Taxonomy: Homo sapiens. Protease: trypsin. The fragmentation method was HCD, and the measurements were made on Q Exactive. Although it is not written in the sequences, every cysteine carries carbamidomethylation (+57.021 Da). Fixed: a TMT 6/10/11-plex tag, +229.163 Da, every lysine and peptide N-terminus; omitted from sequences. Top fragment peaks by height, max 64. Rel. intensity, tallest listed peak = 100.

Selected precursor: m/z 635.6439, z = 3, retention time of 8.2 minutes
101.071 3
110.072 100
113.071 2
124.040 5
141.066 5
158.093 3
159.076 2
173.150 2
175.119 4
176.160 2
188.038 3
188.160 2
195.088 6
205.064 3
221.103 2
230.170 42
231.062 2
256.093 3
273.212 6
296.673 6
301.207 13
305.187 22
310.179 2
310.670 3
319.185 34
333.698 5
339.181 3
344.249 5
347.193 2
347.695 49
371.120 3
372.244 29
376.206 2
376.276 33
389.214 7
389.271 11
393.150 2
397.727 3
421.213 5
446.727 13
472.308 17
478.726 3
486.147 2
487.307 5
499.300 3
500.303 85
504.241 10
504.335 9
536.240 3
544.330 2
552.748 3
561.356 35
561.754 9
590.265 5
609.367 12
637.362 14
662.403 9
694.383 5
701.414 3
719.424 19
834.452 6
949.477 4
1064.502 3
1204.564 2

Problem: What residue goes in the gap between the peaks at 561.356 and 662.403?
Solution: The spacing comes out at 101.047. That corresponds to threonine (T), residue mass 101.048.

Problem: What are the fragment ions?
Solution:
* 101.071 = imm Q
* 110.072 = imm H
* 141.066 = internal GT-18
* 159.076 = internal GT
* 195.088 = internal HG
* 205.064 = internal GM[+15.9949]
* 230.170 = intact tag
* 231.062 = internal DD
* 273.212 = a1
* 301.207 = b1
* 310.179 = b4-18^2
* 310.670 = b4-17^2
* 319.185 = b4^2
* 339.181 = b5-17^2
* 344.249 = a2
* 347.695 = b5^2
* 372.244 = b2
* 376.276 = y1
* 421.213 = b6^2
* 472.308 = a3
* 478.726 = b7^2
* 487.307 = y2-17
* 500.303 = b3
* 504.335 = y2
* 536.240 = b8^2
* 544.330 = y3-17
* 561.356 = y3
* 609.367 = a4
* 637.362 = b4
* 662.403 = y4
* 694.383 = b5
* 701.414 = y5-18
* 719.424 = y5
* 834.452 = y6
* 949.477 = y7
* 1064.502 = y8
* 1204.564 = y10-64

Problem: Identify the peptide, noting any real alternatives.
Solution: AAQHGM[+15.9949]DDDGTGQK
Posterior probability: 99%